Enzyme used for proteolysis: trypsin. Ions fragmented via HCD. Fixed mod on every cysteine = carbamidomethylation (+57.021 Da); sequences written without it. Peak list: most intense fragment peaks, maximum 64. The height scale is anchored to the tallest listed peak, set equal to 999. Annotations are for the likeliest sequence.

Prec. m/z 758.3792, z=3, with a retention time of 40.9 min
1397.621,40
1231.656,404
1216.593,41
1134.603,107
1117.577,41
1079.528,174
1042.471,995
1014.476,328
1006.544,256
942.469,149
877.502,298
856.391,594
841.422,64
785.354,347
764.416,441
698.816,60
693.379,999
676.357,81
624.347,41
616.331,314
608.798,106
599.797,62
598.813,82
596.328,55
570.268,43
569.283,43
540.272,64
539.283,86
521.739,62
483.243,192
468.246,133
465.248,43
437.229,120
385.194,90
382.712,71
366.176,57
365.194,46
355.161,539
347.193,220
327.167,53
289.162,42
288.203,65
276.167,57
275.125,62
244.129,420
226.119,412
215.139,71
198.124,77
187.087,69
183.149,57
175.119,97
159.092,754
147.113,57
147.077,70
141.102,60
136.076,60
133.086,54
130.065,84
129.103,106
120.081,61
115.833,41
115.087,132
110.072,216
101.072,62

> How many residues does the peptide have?
Residue count: 20.

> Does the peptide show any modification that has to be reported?
No modifications to list.

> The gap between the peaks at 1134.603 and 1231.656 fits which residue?
The difference is 97.053, which corresponds to proline (P), residue mass 97.053.

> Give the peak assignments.
Imm-Q: 101.072
Imm-H: 110.072
Imm-W: 159.092
y1: 175.119
internal-PQ-CO: 198.124
internal-PQ: 226.119
y2: 289.162
y6++: 347.193
internal-PQE: 355.161
y7++: 382.712
b3: 385.194
internal-PQEL: 468.246
y4: 483.243
b9++: 521.739
internal-PQELA: 539.283
b5: 569.283
b10++: 570.268
y5: 596.328
y11++: 616.331
y6-NH3: 676.357
y6: 693.379
b12++: 698.816
y7: 764.416
b7: 785.354
b8: 856.391
y8: 877.502
y9: 1006.544
a9: 1014.476
b9: 1042.471
y10-NH3: 1117.577
y10: 1134.603
y11: 1231.656

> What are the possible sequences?
RNNPSTDAWPQELAPIGHNR
Confidence: 99%
Runners-up: -